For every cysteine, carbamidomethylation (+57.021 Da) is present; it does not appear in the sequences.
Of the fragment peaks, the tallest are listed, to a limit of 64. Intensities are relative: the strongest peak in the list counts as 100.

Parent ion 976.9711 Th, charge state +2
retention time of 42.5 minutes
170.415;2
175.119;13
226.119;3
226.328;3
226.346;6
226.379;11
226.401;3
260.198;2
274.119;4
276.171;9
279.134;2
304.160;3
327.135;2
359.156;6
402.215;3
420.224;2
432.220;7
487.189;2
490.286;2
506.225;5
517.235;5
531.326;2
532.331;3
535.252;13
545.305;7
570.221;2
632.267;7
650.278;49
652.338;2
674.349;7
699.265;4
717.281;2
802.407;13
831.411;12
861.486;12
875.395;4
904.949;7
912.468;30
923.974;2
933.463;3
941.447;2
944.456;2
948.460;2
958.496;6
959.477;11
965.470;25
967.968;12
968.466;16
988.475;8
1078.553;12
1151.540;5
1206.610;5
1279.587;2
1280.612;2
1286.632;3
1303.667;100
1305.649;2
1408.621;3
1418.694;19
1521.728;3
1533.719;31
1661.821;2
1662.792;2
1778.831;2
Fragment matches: 175.119 is y1, 304.160 is y2, 432.220 is y3, 545.305 is y4, 674.349 is y5, 802.407 is y6, 965.470 is y7, 1078.553 is y8, 1206.610 is y9, 1303.667 is y10, 652.338 is y10++, 1418.694 is y11, 1533.719 is y12, 1661.821 is y13, 831.411 is y13++, 904.949 is y14++, 948.460 is y15++, 420.224 is b4, 535.252 is b5, 650.278 is b6, 875.395 is b8, 988.475 is b9, 1151.540 is b10, 1279.587 is b11, 1521.728 is b13, 1778.831 is b15, 1286.632 is y10-NH3, 274.119 is b3-H2O, 402.215 is b4-H2O, 632.267 is b6-H2O, 967.968 is parent-H2O++, 968.466 is parent-NH3++, 226.119 is int PQ, 276.171 is int FK, 359.156 is int KDD, 506.225 is int FKDD
Best match: GSFKDDPQLYQEIQER
Posterior probability: 0.99
Molecular formula: C85H129N23O30 | Calculated monoisotopic mass: 1951.9276 Da | Error: +0.0 ppm | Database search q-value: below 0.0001 | Observed mass: 1951.928 Da | Residues whose order the peaks leave open: none

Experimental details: The analysed material came from Homo sapiens. Sample details: strain: MCF7; material: cells; extract: pan-14-3-3 immunoprecipitation. For digestion, trypsin was used. Instrument: Orbitrap Exploris 480, HCD.